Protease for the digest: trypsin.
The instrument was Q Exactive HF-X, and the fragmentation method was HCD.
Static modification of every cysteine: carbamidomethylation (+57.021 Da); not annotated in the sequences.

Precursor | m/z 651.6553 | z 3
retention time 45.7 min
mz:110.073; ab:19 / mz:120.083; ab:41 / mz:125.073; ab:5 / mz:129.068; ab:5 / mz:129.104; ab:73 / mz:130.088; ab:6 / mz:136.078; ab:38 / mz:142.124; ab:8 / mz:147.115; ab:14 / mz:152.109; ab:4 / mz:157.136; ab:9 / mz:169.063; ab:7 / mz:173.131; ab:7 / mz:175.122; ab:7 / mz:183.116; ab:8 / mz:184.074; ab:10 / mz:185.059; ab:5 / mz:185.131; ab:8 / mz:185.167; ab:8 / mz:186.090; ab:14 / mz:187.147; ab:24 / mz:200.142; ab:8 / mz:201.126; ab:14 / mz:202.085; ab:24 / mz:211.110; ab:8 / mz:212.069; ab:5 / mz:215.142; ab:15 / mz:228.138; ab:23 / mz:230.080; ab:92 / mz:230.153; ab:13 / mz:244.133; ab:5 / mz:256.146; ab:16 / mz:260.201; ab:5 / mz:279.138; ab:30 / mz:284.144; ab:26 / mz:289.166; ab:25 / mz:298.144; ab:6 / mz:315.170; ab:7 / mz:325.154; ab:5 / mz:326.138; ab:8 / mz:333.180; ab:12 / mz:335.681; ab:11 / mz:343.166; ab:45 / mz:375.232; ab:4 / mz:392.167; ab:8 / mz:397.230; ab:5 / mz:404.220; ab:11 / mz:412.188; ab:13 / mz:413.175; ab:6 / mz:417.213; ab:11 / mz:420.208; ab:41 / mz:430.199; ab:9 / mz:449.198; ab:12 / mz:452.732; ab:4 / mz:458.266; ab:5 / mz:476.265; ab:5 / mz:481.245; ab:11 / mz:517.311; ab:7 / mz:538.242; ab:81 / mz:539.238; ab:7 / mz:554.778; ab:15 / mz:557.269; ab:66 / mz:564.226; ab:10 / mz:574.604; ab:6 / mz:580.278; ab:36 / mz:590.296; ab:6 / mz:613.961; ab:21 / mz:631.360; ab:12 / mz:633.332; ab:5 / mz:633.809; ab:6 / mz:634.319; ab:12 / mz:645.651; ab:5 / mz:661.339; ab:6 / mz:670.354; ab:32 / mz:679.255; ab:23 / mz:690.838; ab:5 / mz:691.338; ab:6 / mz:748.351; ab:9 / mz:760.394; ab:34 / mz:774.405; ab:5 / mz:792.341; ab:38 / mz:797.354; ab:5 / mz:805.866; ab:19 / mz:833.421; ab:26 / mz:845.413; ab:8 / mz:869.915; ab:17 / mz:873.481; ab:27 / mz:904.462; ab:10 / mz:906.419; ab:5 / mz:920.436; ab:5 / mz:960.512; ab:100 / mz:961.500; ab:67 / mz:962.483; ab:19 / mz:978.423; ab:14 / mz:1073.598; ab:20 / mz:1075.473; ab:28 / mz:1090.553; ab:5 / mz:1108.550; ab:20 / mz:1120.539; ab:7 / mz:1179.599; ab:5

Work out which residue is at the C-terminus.
R = arginine.

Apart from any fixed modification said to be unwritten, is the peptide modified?
Negative.

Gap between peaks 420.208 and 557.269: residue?
Between the peaks lies a gap of 137.061, matching histidine (H), for which the residue mass is 137.059.

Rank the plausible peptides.
LTKDDNSAFGAYLHMGGR 99%

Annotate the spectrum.
imm(H)	110.07
imm(F)	120.08
imm(Y)	136.08
y1	175.12
a2	187.15
b2	215.14
y5++	279.14
y3	289.17
y6++	335.68
y7++	417.21
y4	420.21
y8++	452.73
b4	458.27
y9++	481.25
y10++	554.78
y5	557.27
y16+++	580.28
y11++	590.30
y17+++	613.96
y12++	633.81
parent-H2O+++	645.65
y6	670.35
y13++	690.84
y13++ M+1	691.34
y14++	748.35
y15-NH3++	797.35
y15++	805.87
y7	833.42
b8	845.41
y16++	869.92
y8	904.46
y17++	920.44
y10	1108.55
b11	1120.54